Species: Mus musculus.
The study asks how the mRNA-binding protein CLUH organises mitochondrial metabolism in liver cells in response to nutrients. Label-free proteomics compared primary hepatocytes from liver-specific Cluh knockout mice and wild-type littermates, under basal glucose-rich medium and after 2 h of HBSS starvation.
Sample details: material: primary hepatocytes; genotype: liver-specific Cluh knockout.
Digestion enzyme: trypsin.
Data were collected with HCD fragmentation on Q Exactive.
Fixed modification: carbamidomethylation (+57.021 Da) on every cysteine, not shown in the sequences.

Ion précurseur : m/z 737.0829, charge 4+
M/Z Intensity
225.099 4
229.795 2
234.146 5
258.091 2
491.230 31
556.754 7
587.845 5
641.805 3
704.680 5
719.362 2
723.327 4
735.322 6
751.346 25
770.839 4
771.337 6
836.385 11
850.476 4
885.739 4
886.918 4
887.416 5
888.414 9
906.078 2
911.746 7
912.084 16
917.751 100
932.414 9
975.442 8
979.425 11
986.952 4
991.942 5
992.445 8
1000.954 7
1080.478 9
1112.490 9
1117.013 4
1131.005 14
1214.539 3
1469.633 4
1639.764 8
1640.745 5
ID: GHPFYRGNEDTPYEAVHSHPYPCSK (confidence 90%)
Intensity explained: 58%
Bond coverage: 10 of 24
Residues the ladder does not order: G1-H2, P3-D10, P12-E14, A15-V16, P20-Y21, P22-C23, S24-K25
Peak identities:
HS internal: 225.10
y(2): 234.15
PC internal: 258.09
y(4): 491.23
y(9) 2+: 556.75
y(11) 2+: 641.81
y(6): 751.35
y(14) 2+: 836.39
y(15) 2+: 886.92
y(15) 2+ isotope: 887.42
y(7): 888.41
y(23) 3+: 917.75
y(8): 975.44
y(9): 1112.49